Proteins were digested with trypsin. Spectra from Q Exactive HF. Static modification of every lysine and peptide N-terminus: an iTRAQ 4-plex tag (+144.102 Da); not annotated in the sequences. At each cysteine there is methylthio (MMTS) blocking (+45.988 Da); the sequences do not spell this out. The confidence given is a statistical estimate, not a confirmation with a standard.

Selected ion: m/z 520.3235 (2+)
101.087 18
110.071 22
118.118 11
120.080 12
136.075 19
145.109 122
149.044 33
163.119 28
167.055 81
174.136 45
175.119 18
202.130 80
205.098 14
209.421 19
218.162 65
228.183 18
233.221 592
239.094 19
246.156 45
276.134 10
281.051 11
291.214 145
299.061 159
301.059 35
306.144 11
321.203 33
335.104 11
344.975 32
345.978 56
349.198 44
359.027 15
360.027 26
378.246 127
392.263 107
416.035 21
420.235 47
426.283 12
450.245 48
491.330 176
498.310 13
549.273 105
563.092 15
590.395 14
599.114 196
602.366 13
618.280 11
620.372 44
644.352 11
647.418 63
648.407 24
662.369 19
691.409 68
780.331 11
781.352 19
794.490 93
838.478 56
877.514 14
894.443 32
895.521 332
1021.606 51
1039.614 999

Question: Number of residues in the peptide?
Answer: The peptide is 7 residues long.

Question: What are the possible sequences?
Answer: TFGVVTK (99%)

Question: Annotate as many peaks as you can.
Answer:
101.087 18 none
110.071 22 none
118.118 11 none
120.080 12 immonium F
136.075 19 none
145.109 122 tag ion
149.044 33 none
163.119 28 none
167.055 81 none
174.136 45 none
175.119 18 none
202.130 80 none
205.098 14 none
209.421 19 none
218.162 65 a(1)
228.183 18 none
233.221 592 none
239.094 19 none
246.156 45 b(1)
276.134 10 none
281.051 11 none
291.214 145 y(1)
299.061 159 none
301.059 35 none
306.144 11 none
321.203 33 none
335.104 11 none
344.975 32 none
345.978 56 none
349.198 44 none
359.027 15 none
360.027 26 none
378.246 127 none
392.263 107 y(2)
416.035 21 none
420.235 47 none
426.283 12 none
450.245 48 b(3)
491.330 176 y(3)
498.310 13 none
549.273 105 none
563.092 15 none
590.395 14 y(4)
599.114 196 none
602.366 13 none
618.280 11 none
620.372 44 none
644.352 11 none
647.418 63 y(5)
648.407 24 none
662.369 19 none
691.409 68 none
780.331 11 none
781.352 19 none
794.490 93 y(6)
838.478 56 none
877.514 14 none
894.443 32 none
895.521 332 none
1021.606 51 none
1039.614 999 none